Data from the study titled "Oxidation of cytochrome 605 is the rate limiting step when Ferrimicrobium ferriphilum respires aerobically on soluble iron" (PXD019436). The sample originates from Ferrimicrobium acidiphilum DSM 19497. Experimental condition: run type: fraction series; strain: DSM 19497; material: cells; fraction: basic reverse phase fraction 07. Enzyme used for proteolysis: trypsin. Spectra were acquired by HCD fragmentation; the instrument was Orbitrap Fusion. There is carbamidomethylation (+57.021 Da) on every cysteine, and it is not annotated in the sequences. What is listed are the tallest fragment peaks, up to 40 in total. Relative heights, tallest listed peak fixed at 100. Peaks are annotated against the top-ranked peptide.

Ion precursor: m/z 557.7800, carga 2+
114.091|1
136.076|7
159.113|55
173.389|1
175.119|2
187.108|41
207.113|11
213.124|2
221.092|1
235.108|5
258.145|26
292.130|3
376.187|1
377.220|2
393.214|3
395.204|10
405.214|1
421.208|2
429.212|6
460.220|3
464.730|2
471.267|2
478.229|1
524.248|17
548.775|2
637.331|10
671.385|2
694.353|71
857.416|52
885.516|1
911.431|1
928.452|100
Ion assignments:
mz,ion
175.119,y1 +R
395.204,y3 +GY
524.248,y4 +E
637.331,y5 +I
694.353,y6 +G
857.416,y7 +Y
429.212,y7²⁺
928.452,y8 +A
464.730,y8²⁺
187.108,b2 +SV
258.145,b3 +A
421.208,b4 +Y
478.229,b5 +G
911.431,y8-NH3
460.220,b5-H2O
159.113,a2
393.214,a4
548.775,parent-H2O²⁺
207.113,internal AY-CO
221.092,internal YG
235.108,internal AY
292.130,internal AYG
405.214,internal AYGI
136.076,imm(Y)
Peptide: SVAYGIEGYR (firm, 99%)
Theoretical neutral mass: 1113.5455 Da; Precursor error: -0.0 ppm; Matched intensity: 97%; Backbone bonds with an ion: 7 of 9; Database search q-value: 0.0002; From protein: 2-oxoisovalerate dehydrogenase subunit alpha (bkdA, A0A0D8FVA3); Precursor neutral mass: 1113.545 Da